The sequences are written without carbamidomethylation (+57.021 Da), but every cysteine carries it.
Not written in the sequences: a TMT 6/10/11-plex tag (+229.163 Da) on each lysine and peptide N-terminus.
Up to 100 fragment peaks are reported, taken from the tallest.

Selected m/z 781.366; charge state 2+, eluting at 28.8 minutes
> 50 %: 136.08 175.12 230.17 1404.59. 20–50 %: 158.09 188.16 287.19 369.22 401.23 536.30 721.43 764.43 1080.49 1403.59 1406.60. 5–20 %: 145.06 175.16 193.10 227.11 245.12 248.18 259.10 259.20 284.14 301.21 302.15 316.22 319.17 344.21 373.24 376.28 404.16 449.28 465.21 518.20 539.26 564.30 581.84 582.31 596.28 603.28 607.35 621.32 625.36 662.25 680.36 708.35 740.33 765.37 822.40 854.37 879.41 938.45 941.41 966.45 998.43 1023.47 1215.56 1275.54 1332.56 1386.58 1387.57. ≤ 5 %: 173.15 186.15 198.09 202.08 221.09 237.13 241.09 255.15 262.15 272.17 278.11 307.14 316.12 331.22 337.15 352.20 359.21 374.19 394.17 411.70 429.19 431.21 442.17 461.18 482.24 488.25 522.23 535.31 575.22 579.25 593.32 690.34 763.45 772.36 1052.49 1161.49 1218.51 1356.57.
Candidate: GGGYGSGGGSGGYGSR (99%)
Modified residues: only the fixed ones
Calculated mass: 1560.7120 Da
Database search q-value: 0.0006
Cleavage: one end was not made by the enzyme
Order taken from the database: none
Fragment matches:
136.08: immonium Y
145.06: int(GS)
158.09: y1-NH3
175.12: y1
193.10: int(GY-CO)
202.08: int(GSG)
221.09: int(GY)
230.17: tag ion
245.12: y2-NH3
259.10: int(GSGG)
259.20: a1
262.15: y2
278.11: int(GGY)
287.19: b1
302.15: y3-NH3
316.22: a2
319.17: y3
344.21: b2
373.24: a3
401.23: b3
465.21: y4-NH3
482.24: y4
522.23: y5-NH3
536.30: a4
539.26: y5
564.30: b4
579.25: y6-NH3
593.32: a5
596.28: y6
621.32: b5
680.36: a6
690.34: b6-H2O
708.35: b6
740.33: y8
765.37: b7
772.36: p-H2O^2+
822.40: b8
854.37: y10
879.41: b9
938.45: a10
941.41: y11
966.45: b10
998.43: y12
1023.47: b11
1052.49: a12
1080.49: b12
1161.49: y13
1218.51: y14
1275.54: y15

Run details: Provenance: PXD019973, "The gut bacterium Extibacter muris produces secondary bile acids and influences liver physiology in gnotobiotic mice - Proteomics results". Organism(s): Mus musculus. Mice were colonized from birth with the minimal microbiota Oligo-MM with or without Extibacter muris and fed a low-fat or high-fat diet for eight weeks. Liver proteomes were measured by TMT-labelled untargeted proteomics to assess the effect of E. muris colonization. Enzyme used for proteolysis: trypsin. For these measurements the instrument was Q Exactive HF.